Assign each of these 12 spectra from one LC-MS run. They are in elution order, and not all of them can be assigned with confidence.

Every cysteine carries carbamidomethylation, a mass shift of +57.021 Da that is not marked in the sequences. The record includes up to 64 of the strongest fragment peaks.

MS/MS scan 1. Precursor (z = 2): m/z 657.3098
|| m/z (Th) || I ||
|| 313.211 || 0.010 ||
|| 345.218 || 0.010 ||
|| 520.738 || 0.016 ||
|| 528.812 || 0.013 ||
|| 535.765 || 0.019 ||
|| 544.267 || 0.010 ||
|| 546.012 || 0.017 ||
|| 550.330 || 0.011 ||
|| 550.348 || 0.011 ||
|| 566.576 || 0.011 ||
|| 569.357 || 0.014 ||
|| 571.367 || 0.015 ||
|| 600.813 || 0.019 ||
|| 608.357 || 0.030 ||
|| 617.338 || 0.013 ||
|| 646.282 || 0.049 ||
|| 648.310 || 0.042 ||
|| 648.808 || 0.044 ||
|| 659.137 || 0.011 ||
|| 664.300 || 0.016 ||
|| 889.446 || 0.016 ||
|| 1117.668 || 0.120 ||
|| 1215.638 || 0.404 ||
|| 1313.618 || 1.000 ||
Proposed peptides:
1) RRS(ph)PS(ph)PKPTK [low]
2) RRS(ph)PSPKPT(ph)K [very low]
3) RRSPS(ph)PKPT(ph)K [very low]
Same sequence; the site is what is uncertain.
Peak assignments, assuming the first: 313.21 -> b2+, 345.22 -> y3+, 646.28 -> b5-H3PO4+, 648.31 -> precursor-H2O++, 648.81 -> precursor-NH3++, 1313.62 -> precursor+

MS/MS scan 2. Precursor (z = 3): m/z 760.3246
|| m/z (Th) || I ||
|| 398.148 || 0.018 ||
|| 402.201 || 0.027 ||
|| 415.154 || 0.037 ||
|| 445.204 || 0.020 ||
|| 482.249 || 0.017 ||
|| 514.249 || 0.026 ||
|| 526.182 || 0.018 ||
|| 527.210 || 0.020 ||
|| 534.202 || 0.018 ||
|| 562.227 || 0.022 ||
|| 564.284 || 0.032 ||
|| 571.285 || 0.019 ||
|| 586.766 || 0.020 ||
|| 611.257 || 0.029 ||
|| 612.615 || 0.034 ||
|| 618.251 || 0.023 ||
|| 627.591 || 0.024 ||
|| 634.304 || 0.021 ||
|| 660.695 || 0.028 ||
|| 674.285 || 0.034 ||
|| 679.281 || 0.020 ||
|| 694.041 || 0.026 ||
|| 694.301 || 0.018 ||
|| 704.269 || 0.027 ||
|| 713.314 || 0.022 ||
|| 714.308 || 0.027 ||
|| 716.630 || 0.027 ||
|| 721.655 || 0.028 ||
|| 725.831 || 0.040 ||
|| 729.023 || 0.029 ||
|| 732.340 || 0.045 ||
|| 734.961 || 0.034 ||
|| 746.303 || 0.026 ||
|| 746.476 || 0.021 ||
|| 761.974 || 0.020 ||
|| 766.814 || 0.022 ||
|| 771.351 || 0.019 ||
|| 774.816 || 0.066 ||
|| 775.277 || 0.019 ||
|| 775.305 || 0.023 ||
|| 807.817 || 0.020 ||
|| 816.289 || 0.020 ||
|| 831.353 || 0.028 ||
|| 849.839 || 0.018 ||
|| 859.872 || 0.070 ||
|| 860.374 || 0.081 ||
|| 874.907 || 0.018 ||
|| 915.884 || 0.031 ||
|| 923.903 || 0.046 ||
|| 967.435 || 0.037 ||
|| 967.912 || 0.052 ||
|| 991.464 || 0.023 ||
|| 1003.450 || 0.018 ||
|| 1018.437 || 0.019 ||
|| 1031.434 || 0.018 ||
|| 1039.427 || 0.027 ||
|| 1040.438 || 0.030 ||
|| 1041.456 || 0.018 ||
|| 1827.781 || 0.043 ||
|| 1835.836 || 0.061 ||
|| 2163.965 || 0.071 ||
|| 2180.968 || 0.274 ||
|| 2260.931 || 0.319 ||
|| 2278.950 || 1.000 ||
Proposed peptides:
1) NSGSSQGLGGS(ph)PGSHSHTTMANK [low]
2) NSGSSQGLGGSPGSHS(ph)HTTMANK [very low]
3) NSGSSQGLGGSPGS(ph)HSHTTMANK [very low]
Same sequence; the site is what is uncertain.
Peak assignments, assuming the first: 415.15 -> b5-H2O+, 564.28 -> y5+, 618.25 -> b7+, 634.30 -> y12++, 674.29 -> y20+++, 713.31 -> b8-H2O+, 714.31 -> b8-NH3+, 725.83 -> y15-H3PO4++, 746.30 -> y14++, 774.82 -> y15++, 807.82 -> b17++, 831.35 -> y16++, 849.84 -> b18-NH3++, 859.87 -> y17++, 860.37 -> y17++ M+1, 874.91 -> y18-H3PO4++, 923.90 -> y18++, 1039.43 -> y21++, 1835.84 -> y19-H3PO4+, 2278.95 -> precursor+

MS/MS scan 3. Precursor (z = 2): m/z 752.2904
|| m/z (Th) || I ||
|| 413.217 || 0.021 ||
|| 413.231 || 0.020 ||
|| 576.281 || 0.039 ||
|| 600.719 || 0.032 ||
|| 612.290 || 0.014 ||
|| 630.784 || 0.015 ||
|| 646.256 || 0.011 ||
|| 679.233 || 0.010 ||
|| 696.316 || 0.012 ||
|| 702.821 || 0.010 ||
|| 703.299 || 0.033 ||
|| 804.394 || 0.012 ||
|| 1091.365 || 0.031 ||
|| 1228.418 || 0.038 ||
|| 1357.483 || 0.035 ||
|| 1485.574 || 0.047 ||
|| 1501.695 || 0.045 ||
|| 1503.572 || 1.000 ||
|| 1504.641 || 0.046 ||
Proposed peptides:
1) Y(ph)GY(ph)RLDYHEK [high]
Peak assignments: 413.22 -> y3+, 576.28 -> y4+, 630.78 -> y9++, 679.23 -> b9++, 703.30 -> precursor-H3PO4++, 804.39 -> y6+, 1091.37 -> b7+, 1228.42 -> b8+, 1357.48 -> b9+, 1503.57 -> precursor+

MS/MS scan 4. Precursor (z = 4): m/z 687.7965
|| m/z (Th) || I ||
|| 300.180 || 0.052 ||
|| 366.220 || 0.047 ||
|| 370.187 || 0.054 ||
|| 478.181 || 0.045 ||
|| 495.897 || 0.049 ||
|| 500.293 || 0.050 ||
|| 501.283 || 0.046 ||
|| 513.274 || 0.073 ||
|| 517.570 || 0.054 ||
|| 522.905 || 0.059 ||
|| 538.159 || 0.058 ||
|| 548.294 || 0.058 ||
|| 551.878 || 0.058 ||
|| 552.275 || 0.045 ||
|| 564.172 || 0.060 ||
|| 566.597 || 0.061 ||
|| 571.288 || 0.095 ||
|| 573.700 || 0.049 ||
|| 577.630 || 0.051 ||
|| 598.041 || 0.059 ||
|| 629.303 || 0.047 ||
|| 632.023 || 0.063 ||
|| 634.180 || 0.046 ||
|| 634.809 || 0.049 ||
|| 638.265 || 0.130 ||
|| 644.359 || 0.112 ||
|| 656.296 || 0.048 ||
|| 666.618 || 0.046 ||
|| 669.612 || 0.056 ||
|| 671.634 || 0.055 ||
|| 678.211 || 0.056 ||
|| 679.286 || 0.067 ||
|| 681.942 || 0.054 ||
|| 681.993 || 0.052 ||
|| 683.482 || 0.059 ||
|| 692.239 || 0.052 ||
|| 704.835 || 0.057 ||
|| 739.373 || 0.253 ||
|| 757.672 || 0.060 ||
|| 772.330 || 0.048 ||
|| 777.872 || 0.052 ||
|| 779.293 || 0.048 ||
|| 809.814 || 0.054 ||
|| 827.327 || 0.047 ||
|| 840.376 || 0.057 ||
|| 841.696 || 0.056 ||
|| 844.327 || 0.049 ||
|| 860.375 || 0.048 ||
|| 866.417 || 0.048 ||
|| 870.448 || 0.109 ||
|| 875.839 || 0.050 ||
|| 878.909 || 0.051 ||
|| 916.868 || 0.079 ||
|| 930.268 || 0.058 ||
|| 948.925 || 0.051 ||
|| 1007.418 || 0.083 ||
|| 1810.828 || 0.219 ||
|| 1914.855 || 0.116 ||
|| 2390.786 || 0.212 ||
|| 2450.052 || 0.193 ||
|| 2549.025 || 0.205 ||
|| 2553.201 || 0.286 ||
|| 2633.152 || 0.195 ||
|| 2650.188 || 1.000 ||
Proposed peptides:
1) KAPS(ph)ASDSDS(ph)KADSDGAKPEPVAMAR [very low]
2) KAPS(ph)ASDSDSKADS(ph)DGAKPEPVAMAR [very low]
3) KAPSASDSDS(ph)KADS(ph)DGAKPEPVAMAR [very low]
4) KAPS(ph)ASDS(ph)DSKADSDGAKPEPVAMAR [very low]
Same sequence; the site is what is uncertain.
Peak assignments, assuming the first: 366.22 -> b4-H3PO4+, 644.36 -> y6+, 870.45 -> y8+, 2549.03 -> y24+

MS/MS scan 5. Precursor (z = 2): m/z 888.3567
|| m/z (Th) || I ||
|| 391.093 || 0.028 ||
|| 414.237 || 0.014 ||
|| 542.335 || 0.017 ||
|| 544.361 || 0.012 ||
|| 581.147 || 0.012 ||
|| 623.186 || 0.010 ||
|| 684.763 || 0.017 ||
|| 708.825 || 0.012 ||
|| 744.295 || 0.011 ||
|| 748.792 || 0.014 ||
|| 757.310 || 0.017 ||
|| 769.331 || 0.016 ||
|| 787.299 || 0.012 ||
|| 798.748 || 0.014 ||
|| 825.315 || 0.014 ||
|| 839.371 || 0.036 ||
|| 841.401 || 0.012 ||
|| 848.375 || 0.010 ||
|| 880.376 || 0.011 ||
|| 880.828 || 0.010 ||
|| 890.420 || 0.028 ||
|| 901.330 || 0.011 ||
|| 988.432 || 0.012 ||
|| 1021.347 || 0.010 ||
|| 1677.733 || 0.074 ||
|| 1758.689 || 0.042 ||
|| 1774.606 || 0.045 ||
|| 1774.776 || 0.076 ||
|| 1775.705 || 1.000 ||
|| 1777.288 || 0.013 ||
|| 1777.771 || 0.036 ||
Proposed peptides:
1) FDCHY(ph)CRDPLQGK [low]
Peak assignments: 542.34 -> y5+, 748.79 -> y11-NH3++, 757.31 -> y11++, 839.37 -> precursor-H3PO4++, 1775.71 -> precursor+

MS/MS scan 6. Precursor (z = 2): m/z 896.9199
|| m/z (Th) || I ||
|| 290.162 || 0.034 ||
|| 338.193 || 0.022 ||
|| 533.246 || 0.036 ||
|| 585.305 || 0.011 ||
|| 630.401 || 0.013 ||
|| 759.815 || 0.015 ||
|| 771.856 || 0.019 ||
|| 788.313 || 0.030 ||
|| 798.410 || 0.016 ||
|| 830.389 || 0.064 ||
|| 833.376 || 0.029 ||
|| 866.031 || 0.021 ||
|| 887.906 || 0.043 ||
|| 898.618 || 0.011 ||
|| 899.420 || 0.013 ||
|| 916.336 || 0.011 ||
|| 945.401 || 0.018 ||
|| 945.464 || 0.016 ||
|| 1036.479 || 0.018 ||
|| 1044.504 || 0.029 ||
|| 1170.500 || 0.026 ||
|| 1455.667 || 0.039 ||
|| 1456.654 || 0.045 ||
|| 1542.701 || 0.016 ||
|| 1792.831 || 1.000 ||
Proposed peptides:
1) HLSPY(ph)ATLTVGDSSHK [low]
Peak assignments: 771.86 -> y14++, 830.39 -> y8+, 887.91 -> precursor-H2O++, 1455.67 -> y13+, 1542.70 -> y14+, 1792.83 -> precursor+

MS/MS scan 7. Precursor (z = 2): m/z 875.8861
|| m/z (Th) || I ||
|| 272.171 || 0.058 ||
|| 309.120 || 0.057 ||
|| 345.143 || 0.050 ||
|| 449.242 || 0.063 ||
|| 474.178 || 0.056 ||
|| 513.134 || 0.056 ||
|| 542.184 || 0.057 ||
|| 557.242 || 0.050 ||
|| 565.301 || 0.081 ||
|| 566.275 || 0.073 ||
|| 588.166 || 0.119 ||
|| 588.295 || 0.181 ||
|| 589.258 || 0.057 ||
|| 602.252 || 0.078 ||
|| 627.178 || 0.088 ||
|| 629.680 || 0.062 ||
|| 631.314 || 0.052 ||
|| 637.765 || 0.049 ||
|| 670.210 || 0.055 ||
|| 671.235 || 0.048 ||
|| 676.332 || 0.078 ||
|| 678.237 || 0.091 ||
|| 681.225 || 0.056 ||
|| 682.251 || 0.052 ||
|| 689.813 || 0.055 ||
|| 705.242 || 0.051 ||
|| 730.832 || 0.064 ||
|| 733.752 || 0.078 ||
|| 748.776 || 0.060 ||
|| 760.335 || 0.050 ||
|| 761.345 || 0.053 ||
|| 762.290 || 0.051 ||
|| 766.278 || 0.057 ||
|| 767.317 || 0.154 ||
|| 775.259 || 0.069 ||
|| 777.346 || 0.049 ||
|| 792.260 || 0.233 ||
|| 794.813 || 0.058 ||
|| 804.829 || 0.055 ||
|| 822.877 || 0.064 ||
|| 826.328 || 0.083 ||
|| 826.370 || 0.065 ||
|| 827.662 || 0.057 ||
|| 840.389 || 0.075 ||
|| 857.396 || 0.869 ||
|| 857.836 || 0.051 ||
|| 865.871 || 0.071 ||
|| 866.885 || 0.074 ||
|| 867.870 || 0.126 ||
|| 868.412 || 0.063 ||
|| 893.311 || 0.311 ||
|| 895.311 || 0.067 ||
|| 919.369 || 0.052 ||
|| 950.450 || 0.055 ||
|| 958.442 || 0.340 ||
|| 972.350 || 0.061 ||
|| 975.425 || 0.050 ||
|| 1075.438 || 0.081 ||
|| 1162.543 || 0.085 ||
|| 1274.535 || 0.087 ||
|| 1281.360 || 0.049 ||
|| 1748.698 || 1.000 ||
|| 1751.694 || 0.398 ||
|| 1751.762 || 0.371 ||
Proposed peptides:
1) YLAEAQGTY(ph)EELQR [very low]
2) YLAEAQGT(ph)YEELQR [very low]
Same sequence; the site is what is uncertain.
Peak assignments, assuming the first: 602.25 -> y9++, 637.77 -> y10++, 676.33 -> b6+, 866.89 -> precursor-H2O++, 1075.44 -> y8+, 1274.54 -> y10+

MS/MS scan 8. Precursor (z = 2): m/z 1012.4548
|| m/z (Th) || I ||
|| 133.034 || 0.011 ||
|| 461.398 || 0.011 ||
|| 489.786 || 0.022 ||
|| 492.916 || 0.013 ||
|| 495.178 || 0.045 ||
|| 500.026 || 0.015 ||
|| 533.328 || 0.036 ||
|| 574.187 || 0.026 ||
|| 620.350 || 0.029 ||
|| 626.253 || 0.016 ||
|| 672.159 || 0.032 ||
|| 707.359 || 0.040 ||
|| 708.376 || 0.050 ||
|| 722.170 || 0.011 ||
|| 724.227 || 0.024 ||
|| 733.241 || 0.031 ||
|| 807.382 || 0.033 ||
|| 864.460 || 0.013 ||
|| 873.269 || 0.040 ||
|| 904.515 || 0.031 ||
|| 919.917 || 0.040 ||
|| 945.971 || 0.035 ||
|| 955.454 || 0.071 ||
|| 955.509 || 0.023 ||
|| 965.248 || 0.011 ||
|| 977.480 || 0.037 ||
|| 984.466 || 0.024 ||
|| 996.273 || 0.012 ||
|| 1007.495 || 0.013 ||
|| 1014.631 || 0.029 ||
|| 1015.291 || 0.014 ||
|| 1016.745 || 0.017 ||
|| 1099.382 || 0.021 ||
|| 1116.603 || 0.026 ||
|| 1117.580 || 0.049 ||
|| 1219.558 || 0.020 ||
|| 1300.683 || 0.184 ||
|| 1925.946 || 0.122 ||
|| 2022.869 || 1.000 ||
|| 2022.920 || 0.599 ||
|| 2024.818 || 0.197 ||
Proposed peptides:
1) ANNS(ph)QEPSPQLASSVASTR [low]
Peak assignments: 626.25 -> b6-H3PO4+, 724.23 -> b6+, 919.92 -> y17++, 1116.60 -> y11+, 1219.56 -> b12-H3PO4+, 1300.68 -> y13+

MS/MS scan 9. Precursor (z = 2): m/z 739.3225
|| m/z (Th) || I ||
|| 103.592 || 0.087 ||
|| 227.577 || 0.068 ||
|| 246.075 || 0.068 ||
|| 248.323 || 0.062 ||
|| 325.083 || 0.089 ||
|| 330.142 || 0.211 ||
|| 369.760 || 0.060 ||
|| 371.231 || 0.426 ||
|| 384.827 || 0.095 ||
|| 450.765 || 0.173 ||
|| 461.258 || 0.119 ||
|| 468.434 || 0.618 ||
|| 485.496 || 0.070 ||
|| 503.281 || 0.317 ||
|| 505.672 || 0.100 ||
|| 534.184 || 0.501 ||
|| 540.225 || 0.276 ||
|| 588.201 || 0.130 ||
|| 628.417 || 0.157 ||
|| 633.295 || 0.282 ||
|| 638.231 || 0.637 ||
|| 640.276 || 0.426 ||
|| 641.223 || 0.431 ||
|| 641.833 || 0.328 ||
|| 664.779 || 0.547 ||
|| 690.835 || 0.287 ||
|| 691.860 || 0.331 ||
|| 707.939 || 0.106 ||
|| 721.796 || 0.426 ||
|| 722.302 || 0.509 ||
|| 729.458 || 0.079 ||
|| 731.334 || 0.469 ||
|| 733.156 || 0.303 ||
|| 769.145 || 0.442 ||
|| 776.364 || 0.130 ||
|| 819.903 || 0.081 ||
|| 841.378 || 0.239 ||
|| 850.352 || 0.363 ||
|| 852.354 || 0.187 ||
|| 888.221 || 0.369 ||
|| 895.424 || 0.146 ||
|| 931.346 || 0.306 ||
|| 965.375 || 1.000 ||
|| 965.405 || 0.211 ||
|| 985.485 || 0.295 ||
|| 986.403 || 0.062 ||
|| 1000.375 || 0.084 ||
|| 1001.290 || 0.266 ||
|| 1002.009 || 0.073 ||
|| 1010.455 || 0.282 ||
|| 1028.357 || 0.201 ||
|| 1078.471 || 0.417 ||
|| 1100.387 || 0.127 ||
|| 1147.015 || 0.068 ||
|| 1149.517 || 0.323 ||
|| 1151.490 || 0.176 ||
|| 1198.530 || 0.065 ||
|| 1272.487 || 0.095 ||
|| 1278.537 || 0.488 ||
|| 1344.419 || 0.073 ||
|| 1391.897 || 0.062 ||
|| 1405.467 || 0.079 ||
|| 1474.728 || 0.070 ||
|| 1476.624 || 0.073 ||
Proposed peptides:
1) AQEALDFY(ph)GEVR [fairly high]
Peak assignments: 850.35 -> y6+, 965.38 -> y7+, 1000.38 -> b8-H2O+, 1078.47 -> y8+, 1149.52 -> y9+, 1278.54 -> y10+

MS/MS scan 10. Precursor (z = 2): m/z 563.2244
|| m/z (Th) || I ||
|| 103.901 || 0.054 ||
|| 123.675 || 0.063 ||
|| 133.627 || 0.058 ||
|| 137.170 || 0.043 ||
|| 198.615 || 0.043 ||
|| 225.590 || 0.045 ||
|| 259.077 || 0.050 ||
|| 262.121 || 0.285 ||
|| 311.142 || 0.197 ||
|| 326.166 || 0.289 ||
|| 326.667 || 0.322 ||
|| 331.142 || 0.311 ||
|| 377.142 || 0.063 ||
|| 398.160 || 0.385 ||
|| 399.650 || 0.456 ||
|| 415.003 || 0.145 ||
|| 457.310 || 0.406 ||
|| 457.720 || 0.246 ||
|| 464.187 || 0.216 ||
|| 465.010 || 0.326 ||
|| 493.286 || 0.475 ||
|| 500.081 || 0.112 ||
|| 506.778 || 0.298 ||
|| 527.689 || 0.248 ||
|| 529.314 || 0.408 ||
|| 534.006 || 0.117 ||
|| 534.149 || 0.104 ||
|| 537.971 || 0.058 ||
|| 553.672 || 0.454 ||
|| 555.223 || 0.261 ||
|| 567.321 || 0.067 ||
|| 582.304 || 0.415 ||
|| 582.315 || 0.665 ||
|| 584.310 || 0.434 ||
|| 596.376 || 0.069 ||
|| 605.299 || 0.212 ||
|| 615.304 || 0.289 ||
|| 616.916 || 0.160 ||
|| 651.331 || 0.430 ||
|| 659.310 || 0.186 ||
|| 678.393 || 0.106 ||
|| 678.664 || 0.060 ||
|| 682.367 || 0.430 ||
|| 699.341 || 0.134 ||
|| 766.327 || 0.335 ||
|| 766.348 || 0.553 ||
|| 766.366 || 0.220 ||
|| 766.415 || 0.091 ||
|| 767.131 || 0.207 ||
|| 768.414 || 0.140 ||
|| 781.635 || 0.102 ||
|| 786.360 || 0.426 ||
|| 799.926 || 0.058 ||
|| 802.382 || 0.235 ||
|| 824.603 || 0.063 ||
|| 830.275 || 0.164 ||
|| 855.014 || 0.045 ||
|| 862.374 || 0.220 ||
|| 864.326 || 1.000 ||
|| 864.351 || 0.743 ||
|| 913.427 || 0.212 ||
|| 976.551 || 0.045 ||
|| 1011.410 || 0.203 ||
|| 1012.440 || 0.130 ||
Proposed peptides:
1) GGFDS(ph)PFYR [high]
Peak assignments: 262.12 -> b3+, 326.17 -> y5-H3PO4++, 377.14 -> b4+, 582.30 -> y4+, 651.33 -> y5-H3PO4+, 766.35 -> y6-H3PO4+, 864.33 -> y6+, 913.43 -> y7-H3PO4+, 1011.41 -> y7+

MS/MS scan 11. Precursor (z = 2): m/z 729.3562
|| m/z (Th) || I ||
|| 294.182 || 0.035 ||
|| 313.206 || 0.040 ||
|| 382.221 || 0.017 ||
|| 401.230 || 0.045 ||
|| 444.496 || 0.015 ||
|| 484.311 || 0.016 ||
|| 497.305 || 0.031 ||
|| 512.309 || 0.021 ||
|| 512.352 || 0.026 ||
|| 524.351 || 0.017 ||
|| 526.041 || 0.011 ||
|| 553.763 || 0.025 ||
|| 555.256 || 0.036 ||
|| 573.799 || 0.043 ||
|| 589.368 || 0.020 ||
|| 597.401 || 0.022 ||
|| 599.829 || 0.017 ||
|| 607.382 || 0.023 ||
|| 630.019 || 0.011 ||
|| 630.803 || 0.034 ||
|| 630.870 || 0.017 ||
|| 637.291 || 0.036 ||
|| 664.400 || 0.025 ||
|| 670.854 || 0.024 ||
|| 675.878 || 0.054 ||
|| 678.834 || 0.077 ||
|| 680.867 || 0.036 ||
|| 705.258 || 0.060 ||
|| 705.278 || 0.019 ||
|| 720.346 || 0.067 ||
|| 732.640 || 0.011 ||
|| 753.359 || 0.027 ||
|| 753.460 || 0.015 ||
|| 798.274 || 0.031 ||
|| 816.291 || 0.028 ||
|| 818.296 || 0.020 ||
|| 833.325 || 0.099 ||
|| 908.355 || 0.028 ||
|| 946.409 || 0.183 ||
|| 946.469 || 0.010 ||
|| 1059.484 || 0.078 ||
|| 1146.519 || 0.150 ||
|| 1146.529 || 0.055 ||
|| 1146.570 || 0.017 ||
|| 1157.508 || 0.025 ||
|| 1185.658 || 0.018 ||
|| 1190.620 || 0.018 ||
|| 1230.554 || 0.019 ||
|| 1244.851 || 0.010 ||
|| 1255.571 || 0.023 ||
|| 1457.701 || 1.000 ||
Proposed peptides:
1) TPISLLQEY(ph)GTR [high]
Peak assignments: 294.18 -> b3-H2O+, 484.31 -> a5+, 512.31 -> b5+, 607.38 -> b6-H2O+, 678.83 -> y11++, 705.26 -> y5+, 720.35 -> precursor-H2O++, 753.46 -> b7+, 816.29 -> y6-NH3+, 833.33 -> y6+, 946.41 -> y7+, 1059.48 -> y8+, 1146.52 -> y9+, 1457.70 -> precursor+

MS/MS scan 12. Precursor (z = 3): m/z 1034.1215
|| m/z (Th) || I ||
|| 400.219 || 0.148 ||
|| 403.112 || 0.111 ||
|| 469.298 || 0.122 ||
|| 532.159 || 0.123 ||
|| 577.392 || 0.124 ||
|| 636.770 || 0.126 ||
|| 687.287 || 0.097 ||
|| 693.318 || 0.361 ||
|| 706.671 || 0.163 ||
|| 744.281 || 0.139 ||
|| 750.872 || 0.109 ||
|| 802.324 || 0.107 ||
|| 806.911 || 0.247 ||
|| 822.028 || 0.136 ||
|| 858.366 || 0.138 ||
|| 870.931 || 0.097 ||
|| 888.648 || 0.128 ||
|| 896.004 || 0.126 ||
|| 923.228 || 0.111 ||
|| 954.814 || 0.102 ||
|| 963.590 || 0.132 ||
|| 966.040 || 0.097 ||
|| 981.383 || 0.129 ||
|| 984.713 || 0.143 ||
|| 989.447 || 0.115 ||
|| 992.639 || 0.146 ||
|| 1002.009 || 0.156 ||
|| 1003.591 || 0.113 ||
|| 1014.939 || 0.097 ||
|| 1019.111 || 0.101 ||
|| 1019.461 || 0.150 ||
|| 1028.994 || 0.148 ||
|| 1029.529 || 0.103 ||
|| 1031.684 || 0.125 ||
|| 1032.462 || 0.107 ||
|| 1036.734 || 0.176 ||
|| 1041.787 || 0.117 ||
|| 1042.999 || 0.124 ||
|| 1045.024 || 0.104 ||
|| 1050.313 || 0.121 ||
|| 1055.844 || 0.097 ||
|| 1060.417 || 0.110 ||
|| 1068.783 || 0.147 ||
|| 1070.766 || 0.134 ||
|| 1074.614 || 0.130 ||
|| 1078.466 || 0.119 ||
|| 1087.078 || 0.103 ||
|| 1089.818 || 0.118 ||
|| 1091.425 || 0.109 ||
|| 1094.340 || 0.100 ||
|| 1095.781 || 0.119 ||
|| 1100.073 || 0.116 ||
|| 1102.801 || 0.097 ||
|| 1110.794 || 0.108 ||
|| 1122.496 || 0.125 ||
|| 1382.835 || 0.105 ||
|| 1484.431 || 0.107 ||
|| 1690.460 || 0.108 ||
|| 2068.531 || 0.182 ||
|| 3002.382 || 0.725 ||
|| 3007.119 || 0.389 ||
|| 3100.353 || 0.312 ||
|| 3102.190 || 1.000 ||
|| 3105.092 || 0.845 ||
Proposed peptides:
1) SQALGNQNSENEILLEGDDDTLS(ph)SVDEK [very low]
2) SQALGNQNSENEILLEGDDDTLSS(ph)VDEK [very low]
Same sequence; the site is what is uncertain.
Peak assignments, assuming the first: 400.22 -> b4+, 744.28 -> y6+, 858.37 -> y15++, 3100.35 -> precursor+

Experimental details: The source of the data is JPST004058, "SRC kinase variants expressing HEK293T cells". The material is from Homo sapiens. Conditions of this sample: strain: HEK293T; material: cell lysate; extract: TiO2 phosphopeptide enrichment. The digestion used trypsin.